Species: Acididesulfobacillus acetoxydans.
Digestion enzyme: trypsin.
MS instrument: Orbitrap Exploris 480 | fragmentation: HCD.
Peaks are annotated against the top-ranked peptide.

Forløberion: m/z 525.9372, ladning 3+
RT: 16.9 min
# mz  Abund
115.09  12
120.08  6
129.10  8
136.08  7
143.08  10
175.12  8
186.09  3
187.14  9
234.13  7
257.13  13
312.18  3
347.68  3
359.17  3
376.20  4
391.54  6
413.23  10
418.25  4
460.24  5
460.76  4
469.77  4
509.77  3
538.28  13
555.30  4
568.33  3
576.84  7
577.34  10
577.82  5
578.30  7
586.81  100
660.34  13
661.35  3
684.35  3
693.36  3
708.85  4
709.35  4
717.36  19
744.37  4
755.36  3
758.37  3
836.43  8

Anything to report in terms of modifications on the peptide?
None.

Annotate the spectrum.
y1 175.12 | y3 418.25 | y8(2+) 460.24 | y9(2+) 509.77 | y10(2+) 538.28 | y11(2+) 586.81 | y12(2+) 660.34 | y13(2+) 717.36 | b2 143.08 | b3 257.13 | y11-NH3(2+) 578.30 | y13-NH3(2+) 708.85 | y14-NH3(2+) 744.37 | a2 115.09 | AN internal 186.09 | NFP internal 359.17 | imm F 120.08 | y13-NH3(2+) 13C 709.35

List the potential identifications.
* AANFPGVGVTEDSRR: confident, 99%

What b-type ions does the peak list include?
b2 and b3.